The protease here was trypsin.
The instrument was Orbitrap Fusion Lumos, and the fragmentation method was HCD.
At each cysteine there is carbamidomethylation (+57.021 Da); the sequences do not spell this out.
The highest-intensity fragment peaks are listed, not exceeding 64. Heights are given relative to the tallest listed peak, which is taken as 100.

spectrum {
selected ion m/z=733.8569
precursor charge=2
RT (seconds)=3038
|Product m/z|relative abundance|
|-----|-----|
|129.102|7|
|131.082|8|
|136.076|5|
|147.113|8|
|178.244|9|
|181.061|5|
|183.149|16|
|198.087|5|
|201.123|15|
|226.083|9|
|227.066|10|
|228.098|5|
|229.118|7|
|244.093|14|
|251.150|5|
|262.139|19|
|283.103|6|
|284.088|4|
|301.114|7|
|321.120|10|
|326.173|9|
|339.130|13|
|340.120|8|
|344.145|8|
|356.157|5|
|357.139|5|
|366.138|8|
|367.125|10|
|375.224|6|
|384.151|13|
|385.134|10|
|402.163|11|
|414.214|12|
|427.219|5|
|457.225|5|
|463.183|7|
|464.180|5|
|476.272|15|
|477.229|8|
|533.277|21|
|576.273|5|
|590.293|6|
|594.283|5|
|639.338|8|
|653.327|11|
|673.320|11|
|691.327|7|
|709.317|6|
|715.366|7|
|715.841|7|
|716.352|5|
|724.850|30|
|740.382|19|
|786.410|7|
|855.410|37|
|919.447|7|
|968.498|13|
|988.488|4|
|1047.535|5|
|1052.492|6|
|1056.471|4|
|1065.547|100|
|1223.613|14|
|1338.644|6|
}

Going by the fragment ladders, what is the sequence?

Converting the precursor at m/z 733.8569 (2+) to neutral mass gives 1465.699 Da.

y series | from C-terminus | start H2O + H+ (19.018):
y1 147.113: +128.095 = K
y2 262.139: +115.026 = D
y3 375.224: +113.085 = L/I
y4 476.272: +101.048 = T
y5 639.338: +163.066 = Y
y6 740.382: +101.044 = T
y7 855.410: +115.028 = D
y8 968.498: +113.088 = L/I
y9 1065.547: +97.049 = P
y11 1223.613: +158.066 = possibly A + S, or G + T
y12 1338.644: +115.031 = D
The last y ion falls 128.06 short of MH+, which corresponds to Q

The b ladder begins at 1.007 (a proton) and is read from the N-terminus:
b2 244.093: +243.086 = possibly D + Q, or E + N, or G + W
b3 301.114: +57.021 = G
b4 402.163: +101.049 = T

For the matched peptide, QDGTPIDTYTIDK, the calculated mass is 1465.694 Da. Caveat: nothing in these steps tells L from I.

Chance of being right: 99%
Ion assignments: 1065.547 (y9), 855.410 (y7), 724.850 (precursor-H2O++), 533.277 (y9++), 740.382 (y6), 262.139 (y2), 201.123 (ID-CO internal), 476.272 (y4), 244.093 (b2), 1223.613 (y11), 384.151 (b4-H2O), 968.498 (y8), 402.163 (b4), 385.134 (b4-NH3), 227.066 (b2-NH3), 326.173 (PID internal), 226.083 (b2-H2O), 147.113 (y1), 639.338 (y5), 229.118 (ID internal), 691.327 (PIDTYT internal), 129.102 (y1-H2O), 301.114 (b3), 709.317 (b7-H2O), 1338.644 (y12), 283.103 (b3-H2O), 375.224 (y3), 1047.535 (y9-H2O), 427.219 (TPID internal), 594.283 (b6-H2O), 136.076 (imm. Y), 284.088 (b3-NH3)